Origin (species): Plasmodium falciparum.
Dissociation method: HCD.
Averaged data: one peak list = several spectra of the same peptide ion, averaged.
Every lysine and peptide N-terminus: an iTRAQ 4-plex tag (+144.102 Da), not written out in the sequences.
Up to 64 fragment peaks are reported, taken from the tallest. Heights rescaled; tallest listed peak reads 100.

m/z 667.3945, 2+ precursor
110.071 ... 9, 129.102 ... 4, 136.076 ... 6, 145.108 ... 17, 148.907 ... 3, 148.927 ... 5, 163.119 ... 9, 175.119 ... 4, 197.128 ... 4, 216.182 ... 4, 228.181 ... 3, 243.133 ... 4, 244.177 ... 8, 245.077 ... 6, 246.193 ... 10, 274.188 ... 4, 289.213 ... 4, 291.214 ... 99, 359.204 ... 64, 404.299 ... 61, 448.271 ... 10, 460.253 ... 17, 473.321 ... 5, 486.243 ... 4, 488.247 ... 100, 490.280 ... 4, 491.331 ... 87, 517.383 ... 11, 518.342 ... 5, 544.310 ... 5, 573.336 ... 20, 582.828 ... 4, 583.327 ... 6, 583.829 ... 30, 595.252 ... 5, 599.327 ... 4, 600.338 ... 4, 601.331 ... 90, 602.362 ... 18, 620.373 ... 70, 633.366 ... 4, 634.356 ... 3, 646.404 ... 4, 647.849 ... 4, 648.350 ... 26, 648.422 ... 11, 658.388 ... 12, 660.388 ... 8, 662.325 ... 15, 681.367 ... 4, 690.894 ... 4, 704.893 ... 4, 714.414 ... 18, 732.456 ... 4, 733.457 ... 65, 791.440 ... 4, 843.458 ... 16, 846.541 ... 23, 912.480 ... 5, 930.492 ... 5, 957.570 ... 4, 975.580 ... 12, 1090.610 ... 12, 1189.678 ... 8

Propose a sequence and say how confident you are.
  VDEIIESLK - 0.99

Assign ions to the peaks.
  145.11 intact tag
  216.18 a(1)
  243.13 internal EI
  244.18 b(1)
  245.08 internal DE
  274.19 y(1)-NH3
  291.21 y(1)
  359.20 b(2)
  404.30 y(2)
  460.25 a(3)
  473.32 y(3)-H2O
  488.25 b(3)
  491.33 y(3)
  573.34 a(4)
  601.33 b(4)
  602.36 y(4)-H2O
  620.37 y(4)
  658.39 precursor-H2O^2
  714.41 b(5)
  733.46 y(5)
  843.46 b(6)
  846.54 y(6)
  912.48 b(7)-H2O
  930.49 b(7)
  957.57 y(7)-H2O
  975.58 y(7)
  1090.61 y(8)

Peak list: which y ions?
y1, y2, y3, y4, y5, y6, y7 and y8.

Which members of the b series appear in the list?
b1, b2, b3, b4, b5, b6 and b7.

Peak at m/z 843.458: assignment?
m/z 843.458 corresponds to b(6), i.e. the first 6 residues (VDEIIE), charge 1+.